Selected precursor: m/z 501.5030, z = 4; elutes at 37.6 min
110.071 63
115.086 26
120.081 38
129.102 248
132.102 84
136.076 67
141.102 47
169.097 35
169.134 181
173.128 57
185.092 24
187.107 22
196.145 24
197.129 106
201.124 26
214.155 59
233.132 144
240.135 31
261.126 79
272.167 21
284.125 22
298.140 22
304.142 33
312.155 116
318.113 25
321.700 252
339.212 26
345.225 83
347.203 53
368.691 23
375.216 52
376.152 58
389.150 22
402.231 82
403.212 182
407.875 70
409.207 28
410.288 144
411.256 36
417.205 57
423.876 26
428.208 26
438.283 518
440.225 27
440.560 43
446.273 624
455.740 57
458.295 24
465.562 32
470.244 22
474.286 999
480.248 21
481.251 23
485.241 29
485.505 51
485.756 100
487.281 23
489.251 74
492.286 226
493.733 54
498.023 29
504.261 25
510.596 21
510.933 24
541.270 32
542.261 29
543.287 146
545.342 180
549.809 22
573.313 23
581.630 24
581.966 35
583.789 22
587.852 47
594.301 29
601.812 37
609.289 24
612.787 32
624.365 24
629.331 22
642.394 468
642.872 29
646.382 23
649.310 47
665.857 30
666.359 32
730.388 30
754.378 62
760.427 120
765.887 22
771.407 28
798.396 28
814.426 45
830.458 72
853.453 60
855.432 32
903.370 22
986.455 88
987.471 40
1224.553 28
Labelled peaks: 345.225 -> y3; 446.273 -> y4; 545.342 -> y5; 642.394 -> y6; 321.700 -> y6^2+; 830.458 -> y8; 601.812 -> y11^2+; 665.857 -> y12^2+; 730.388 -> y13^2+; 765.887 -> y14^2+; 510.933 -> y14^3+; 814.426 -> y15^2+; 543.287 -> y15^3+; 581.630 -> y16^3+; 261.126 -> b2; 376.152 -> b3; 197.129 -> b2-CH4SO; 312.155 -> b3-CH4SO; 409.207 -> b4-CH4SO; 480.248 -> b5-CH4SO; 609.289 -> b6-CH4SO; 233.132 -> a2; 485.505 -> parent-CH4SO^4+; 284.125 -> internal DPA; 298.140 -> internal PAE; 485.756 -> parent-CH4SO^4+ iso1; 581.966 -> y16^3+ iso1; 666.359 -> y12^2+ iso1
Best match: M[Oxidation]LDPAEKDEKGMPVTARV
Reliability: 99%
Alternative assignments: none in contention
PTMs: oxidation on M1; Formula: C84H143N23O29S2; Mass error: -1.7 ppm; Intensity explained: 36%; Bonds covered: 11 of 17; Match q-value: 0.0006; Protein match: Peroxiredoxin-6 (PRDX6, P30041); Position in protein: 116-133; Protein's organism: Homo sapiens; Residues whose order the peaks leave open: M1-L2, D8-K10, G11-M12, A16-V18

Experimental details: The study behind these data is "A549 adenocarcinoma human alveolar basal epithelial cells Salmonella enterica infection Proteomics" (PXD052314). Species listed for the study: Escherichia coli and Homo sapiens. Experimental condition: strain: A549; material: cells. The analysis was done without digesting the sample with a protease. Data were collected with HCD fragmentation on Orbitrap Exploris 480.